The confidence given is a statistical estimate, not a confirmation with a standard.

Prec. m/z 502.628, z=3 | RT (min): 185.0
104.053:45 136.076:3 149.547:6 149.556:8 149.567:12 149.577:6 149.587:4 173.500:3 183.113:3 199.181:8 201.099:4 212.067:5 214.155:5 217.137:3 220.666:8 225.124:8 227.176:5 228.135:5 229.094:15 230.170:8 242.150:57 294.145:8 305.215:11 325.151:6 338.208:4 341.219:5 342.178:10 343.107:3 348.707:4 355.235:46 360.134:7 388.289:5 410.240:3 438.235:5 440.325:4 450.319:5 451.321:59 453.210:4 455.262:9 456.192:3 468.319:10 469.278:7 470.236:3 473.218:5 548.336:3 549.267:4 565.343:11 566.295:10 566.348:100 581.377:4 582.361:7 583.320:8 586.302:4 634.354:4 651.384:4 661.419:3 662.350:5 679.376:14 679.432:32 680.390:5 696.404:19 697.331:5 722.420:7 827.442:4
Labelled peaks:
451.321: y1+ +K(+304.21)
566.348: y2+ +D
679.432: y3+ +L
242.150: b2+ +IQ
355.235: b3+ +L
468.319: b4+ +I
582.361: b5+ +N
696.404: b6+ +N
827.442: b7+ +M
548.336: y2-H2O+
661.419: y3-H2O+
225.124: b2-NH3+
338.208: b3-NH3+
679.376: b6-NH3+
214.155: a2+
440.325: a4+
199.181: int LI-CO
201.099: int NN-CO
227.176: int LI
228.135: int IN
229.094: int NN
341.219: int LIN
342.178: int INN
360.134: int NNM
455.262: int LINN
469.278: int QLIN
473.218: int INNM
104.053: imm(M)
305.215: intact tag
ID: IQLINNMLDK(+304.21)
Confidence: confident
Elemental formula: C60[13C]7H117N15[15N]2O19S
Monoisotopic mass: 1504.8608 Da
Matched intensity: 73%
Protein: Phosphoglycerate kinase 1 (Pgk1, P09411)
Location: 221-230
Protein's organism: Mus musculus
Measured neutral mass: 1504.862 Da
Residues the ladder does not order: I1-Q2

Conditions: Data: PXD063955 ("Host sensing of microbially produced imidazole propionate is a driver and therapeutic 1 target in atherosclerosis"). Source species: Mus musculus. The digestion used trypsin. Fragmentation: HCD; instrument: Orbitrap Fusion.